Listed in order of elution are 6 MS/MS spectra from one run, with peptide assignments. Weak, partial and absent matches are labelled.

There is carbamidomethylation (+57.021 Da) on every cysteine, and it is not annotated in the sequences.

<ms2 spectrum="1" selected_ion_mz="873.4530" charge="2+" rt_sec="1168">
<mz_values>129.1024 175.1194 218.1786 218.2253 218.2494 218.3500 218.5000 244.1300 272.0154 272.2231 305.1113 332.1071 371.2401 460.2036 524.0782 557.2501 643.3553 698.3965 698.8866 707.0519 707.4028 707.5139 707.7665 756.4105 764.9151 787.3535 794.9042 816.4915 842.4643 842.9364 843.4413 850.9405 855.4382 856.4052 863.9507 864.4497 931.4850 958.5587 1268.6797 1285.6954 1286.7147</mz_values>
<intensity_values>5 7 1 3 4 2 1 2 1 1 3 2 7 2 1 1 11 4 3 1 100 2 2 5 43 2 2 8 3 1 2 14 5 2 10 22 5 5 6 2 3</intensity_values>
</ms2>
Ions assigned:
y1 +R	175.1194
y3 +PV	371.2401
y8	958.5587
y11 +PTE	1285.6954
y11++	643.3553
y12++ +K	707.4028
y13++ +D	764.9151
b3 +TDD	332.1071
b4 +K	460.2036
b5 +P	557.2501
b7 +TE	787.3535
y7-NH3	842.4643
y11-NH3	1268.6797
y12-H2O++	698.3965
y12-NH3++	698.8866
y13-NH3++	756.4105
precursor-H2O++	863.9507
precursor-NH3++	864.4497
int DK	244.1300
Proposed peptide: TDDKPTEVGFQRPVR isolated at M+1, probability 99%
Calculated monoisotopic mass: 1743.8904 Da | Bonds covered: 7 of 14 | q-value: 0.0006 | Source protein: ATP synthase subunit b (PSYICH_LOCUS5346, A0A9P0CQM4)

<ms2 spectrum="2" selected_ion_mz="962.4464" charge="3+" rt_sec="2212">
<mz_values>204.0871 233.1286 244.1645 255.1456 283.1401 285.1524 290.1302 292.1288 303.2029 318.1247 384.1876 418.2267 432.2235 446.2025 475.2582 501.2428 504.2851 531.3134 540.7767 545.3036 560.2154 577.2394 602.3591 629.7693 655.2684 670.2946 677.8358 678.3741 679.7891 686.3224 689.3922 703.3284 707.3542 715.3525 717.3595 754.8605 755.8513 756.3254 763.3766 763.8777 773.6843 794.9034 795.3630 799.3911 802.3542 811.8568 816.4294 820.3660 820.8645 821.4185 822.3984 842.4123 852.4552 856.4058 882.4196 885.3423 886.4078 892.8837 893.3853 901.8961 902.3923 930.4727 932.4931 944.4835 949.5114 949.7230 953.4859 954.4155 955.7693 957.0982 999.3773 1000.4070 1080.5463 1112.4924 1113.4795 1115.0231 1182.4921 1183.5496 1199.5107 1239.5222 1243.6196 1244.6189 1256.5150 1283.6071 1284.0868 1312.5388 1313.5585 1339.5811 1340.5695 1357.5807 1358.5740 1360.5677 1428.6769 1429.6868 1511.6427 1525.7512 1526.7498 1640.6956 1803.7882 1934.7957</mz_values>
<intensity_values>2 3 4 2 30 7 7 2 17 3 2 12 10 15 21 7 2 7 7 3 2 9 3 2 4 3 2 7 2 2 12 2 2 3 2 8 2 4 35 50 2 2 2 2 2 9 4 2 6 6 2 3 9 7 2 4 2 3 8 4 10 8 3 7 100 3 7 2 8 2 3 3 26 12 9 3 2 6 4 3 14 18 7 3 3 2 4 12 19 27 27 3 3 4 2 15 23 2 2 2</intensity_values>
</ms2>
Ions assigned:
y2 +PK	244.1645
y5 +TTR	602.3591
y6 +S	689.3922
y7 +Y	852.4552
y8 +P	949.5114
y8++	475.2582
y9 +M	1080.5463
y9++	540.7767
y10 +Y	1243.6196
y12 +GQ(+0.98)	1429.6868
y12++	715.3525
y13 +P	1526.7498
y13++	763.8777
y16++ +SGT	886.4078
y20++	1115.0231
y21++ +H	1183.5496
y23++ +AE	1283.6071
b2 +WM	318.1247
b5 +AEH	655.2684
b6 +T	756.3254
b7 +E	885.3423
b9 +NL	1112.4924
b10 +S	1199.5107
b11 +G	1256.5150
b12 +T	1357.5807
b14 +PG	1511.6427
b15 +Q(+0.98)	1640.6956
b15++	820.8645
b16 +Y	1803.7882
b16++	902.3923
b17 +M	1934.7957
y7-NH3++	418.2267
y8-NH3	932.4931
y11-H2O++	677.8358
y13-H2O++	754.8605
b10-NH3	1182.4921
b11-NH3	1239.5222
b12-H2O	1339.5811
b12-NH3	1340.5695
b12-H2O++	670.2946
b15-H2O++	811.8568
b16-H2O++	893.3853
b24-NH3++	1360.5677
a2	290.1302
precursor-H2O+++	955.7693
y10 M+1	1244.6189
b12 M+1	1358.5740
Proposed peptide: WMAEHTENLSGTPGQ(+0.98)YMPYSTTRPK isolated at M+2, probability 70%; or WMAEHTEN(+0.98)LSGTPGQYMPYSTTRPK isolated at M+2, probability 15%; or another sequence or form, probability 15%
Source protein: NADH dehydrogenase [ubiquinone] 1 alpha subcomplex subunit 12 (PSYICH_LOCUS12754, A0A9P0D4X7)

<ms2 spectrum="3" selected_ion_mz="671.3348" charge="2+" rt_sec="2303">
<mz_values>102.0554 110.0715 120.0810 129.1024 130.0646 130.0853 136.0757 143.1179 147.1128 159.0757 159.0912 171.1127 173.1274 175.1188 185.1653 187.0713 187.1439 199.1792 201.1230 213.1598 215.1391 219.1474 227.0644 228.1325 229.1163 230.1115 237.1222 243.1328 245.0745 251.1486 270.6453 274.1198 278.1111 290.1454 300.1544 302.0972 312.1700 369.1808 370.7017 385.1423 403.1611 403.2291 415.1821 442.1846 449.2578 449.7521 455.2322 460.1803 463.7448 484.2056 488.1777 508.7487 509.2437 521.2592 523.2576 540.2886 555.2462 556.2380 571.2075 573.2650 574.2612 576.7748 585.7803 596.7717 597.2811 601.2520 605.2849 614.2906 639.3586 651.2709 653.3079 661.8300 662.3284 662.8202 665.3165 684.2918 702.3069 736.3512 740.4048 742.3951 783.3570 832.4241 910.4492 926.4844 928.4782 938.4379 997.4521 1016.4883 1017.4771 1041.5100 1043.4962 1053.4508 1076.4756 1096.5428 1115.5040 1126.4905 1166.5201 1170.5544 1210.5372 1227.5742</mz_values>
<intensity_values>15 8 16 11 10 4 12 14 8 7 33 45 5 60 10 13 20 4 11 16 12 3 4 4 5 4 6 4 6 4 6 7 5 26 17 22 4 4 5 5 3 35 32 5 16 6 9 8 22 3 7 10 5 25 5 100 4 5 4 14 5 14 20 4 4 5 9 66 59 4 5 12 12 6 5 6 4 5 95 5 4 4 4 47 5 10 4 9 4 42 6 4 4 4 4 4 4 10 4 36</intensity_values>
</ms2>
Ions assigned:
y1 +R	175.1188
y2 +D	290.1454
y3 +L	403.2291
y4 +H	540.2886
y5 +V	639.3586
y6 +T	740.4048
y6++	370.7017
y7 +W	926.4844
y7++	463.7448
y8 +D	1041.5100
y8++	521.2592
y9 +E	1170.5544
y9++	585.7803
y10 +G	1227.5742
y10++	614.2906
b2 +IG	171.1127
b3 +E	300.1544
b4 +D	415.1821
b6 +WT	702.3069
b8 +VH	938.4379
y4-NH3	523.2576
y7-NH3++	455.2322
y9-H2O++	576.7748
y10-NH3	1210.5372
y10-H2O++	605.2849
b6-H2O	684.2918
a2	143.1179
precursor-H2O++	661.8300
int GE-CO	159.0757
int TV-CO	173.1274
int GE	187.0713
int TV	201.1230
int ED-H2O	227.0644
int LD	229.1163
int ED	245.0745
int HL	251.1486
int GED	302.0972
int DWT	403.1611
int GEDW	488.1777
imm. E	102.0554
imm. H	110.0715
imm. W	159.0912
precursor-H2O++ M+1	662.3284
Proposed peptide: IGEDWTVHLDR isolated at M+1, probability 99%
Calculated monoisotopic mass: 1339.6521 Da | Bonds covered: 10 of 10 | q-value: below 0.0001 | Source protein: Alpha-1,4 glucan phosphorylase (PSYICH_LOCUS817, A0A9P0CIF6)

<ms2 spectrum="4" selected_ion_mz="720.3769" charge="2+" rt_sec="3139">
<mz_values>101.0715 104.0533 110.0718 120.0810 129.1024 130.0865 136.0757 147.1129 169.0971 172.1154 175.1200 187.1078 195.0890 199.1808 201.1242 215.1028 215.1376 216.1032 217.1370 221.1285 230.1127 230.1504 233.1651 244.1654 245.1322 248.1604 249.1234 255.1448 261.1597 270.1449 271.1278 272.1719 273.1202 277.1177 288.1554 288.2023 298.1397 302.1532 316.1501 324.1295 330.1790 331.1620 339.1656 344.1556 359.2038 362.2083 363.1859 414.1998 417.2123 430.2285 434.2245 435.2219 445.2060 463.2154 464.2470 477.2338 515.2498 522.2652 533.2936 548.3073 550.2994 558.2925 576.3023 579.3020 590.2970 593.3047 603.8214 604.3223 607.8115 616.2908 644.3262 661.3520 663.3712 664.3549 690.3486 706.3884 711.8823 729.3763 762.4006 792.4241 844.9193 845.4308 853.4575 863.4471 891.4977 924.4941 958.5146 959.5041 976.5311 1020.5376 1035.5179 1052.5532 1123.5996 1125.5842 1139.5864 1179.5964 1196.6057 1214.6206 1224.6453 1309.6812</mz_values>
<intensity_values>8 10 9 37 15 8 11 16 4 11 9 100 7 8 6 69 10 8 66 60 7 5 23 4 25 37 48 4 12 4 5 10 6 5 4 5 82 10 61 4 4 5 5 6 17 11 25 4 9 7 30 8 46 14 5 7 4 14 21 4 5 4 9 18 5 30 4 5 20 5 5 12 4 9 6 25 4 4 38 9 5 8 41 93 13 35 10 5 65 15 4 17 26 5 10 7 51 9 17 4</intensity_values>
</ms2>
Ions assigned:
y1 +K	147.1129
y2 +T	248.1604
y3 +D	363.1859
y4 +A	434.2245
y5 +V	533.2936
y6 +Q	661.3520
y7 +T	762.4006
y8 +T	863.4471
y9 +L	976.5311
y10 +F	1123.5996
y11 +T	1224.6453
b2 +DV	215.1028
b3 +T	316.1501
b4 +F	463.2154
b5 +L	576.3023
y1-H2O	129.1024
y1-NH3	130.0865
y2-H2O	230.1504
y6-NH3	644.3262
y8-H2O	845.4308
y9-H2O	958.5146
y9-NH3	959.5041
y11-H2O++	603.8214
b3-H2O	298.1397
b4-H2O	445.2060
b5-H2O	558.2925
a2	187.1078
a3	288.1554
a4	435.2219
a5	548.3073
int VT	201.1242
int LT	215.1376
int TF-CO	221.1285
int TQ	230.1127
int FL-CO	233.1651
int TF	249.1234
int FL	261.1597
int TTQ	331.1620
int TFL	362.2083
int QVAD	414.1998
int TTQV	430.2285
imm. Q	101.0715
imm. F	120.0810
y11-H2O++ M+1	604.3223
Proposed peptide: DVTFLTTQVADTK isolated at M+1, probability 99%
Calculated monoisotopic mass: 1437.7351 Da | Bonds covered: 11 of 12 | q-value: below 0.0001 | Source protein: Endopolygalacturonase (PSYICH_LOCUS5988, A0A9P0GBQ8)

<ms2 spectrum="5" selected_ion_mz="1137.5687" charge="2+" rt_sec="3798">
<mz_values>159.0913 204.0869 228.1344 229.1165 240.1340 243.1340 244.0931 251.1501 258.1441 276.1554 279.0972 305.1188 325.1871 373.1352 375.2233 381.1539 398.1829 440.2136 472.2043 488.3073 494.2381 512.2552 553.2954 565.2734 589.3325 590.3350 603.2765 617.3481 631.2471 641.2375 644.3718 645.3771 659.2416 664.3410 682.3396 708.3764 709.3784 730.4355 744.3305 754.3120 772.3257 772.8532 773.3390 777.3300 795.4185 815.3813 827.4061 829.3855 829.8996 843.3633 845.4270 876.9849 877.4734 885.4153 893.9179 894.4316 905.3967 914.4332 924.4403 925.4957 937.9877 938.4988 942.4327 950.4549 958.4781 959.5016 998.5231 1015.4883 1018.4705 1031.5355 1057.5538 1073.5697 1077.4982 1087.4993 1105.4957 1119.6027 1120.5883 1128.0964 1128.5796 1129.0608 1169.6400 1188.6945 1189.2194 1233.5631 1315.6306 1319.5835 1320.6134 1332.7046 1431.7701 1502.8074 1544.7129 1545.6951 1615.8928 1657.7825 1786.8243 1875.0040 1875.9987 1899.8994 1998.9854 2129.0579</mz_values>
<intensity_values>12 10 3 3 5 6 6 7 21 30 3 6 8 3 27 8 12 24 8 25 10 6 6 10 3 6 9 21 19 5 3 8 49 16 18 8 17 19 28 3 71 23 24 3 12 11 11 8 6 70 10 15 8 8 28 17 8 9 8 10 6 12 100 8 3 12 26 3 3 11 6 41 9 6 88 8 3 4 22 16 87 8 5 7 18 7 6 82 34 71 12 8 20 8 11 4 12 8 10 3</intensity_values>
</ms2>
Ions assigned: none made
Proposed peptide: no reliable match

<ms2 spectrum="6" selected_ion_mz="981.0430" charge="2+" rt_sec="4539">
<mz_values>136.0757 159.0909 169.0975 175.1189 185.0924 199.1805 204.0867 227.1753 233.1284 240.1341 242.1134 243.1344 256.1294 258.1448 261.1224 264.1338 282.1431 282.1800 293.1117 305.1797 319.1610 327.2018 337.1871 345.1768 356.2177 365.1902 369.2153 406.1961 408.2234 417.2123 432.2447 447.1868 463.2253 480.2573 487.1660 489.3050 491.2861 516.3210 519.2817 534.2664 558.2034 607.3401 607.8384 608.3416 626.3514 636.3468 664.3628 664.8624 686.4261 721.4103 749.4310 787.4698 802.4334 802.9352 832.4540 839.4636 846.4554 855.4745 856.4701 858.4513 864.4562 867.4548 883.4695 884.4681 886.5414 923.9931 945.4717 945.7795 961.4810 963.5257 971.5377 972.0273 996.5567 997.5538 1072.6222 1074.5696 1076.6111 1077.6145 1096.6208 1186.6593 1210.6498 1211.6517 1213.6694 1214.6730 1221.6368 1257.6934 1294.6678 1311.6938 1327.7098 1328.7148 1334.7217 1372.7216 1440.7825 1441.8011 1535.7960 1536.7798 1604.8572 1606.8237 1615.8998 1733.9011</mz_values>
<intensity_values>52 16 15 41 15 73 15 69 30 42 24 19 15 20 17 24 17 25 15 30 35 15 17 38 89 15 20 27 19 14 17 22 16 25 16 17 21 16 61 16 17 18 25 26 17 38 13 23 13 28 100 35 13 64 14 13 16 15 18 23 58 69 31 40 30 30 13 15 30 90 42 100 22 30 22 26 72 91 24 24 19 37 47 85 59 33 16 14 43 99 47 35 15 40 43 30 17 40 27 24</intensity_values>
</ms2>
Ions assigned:
y1 +R	175.1189
y4 +TGF	480.2573
y6 +GV	636.3468
y7 +L	749.4310
y8 +D	864.4562
y9 +V	963.5257
y10 +L	1076.6111
y11 +H	1213.6694
y11++	607.3401
y12 +N	1327.7098
y12++	664.3628
y14++ +YL	802.4334
b2 +II	227.1753
b3 +E	356.2177
b4 +Y	519.2817
b7 +LNH	883.4695
b8 +L	996.5567
b10 +VD	1210.6498
y4-NH3	463.2253
y8-H2O	846.4554
b9-H2O	1077.6145
b16-NH3++	884.4681
a2	199.1805
a4	491.2861
a7	855.4745
int GVT-H2O	240.1341
int GVT	258.1448
int LNH	365.1902
int IEY	406.1961
imm. Y	136.0757
y11++ M+1	607.8384
y11++ M+2	608.3416
y12++ M+1	664.8624
y14++ M+1	802.9352
a7 M+1	856.4701
b8 M+1	997.5538
b10 M+1	1211.6517
y11 M+1	1214.6730
y12 M+1	1328.7148
Proposed peptide: IIEYLNHLVDLGVTGFR isolated at M+2, probability 99%
Calculated monoisotopic mass: 1958.0625 Da | Bonds covered: 12 of 16 | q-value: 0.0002 | Source protein: alpha-amylase (PSYICH_LOCUS12568, A0A9P0GK33)

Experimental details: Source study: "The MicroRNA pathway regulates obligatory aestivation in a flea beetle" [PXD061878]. The sample originates from Psylliodes chrysocephalus. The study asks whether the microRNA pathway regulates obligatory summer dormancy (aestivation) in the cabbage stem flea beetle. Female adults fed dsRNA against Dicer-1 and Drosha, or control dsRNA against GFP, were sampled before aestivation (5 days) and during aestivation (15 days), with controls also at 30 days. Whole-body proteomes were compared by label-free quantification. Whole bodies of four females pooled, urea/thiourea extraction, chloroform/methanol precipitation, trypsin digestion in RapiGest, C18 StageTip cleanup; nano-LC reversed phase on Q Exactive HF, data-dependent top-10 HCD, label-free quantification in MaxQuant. Conditions of this sample: material: whole body, adult females (pool of 4). Enzyme: trypsin. Fragmentation method: HCD.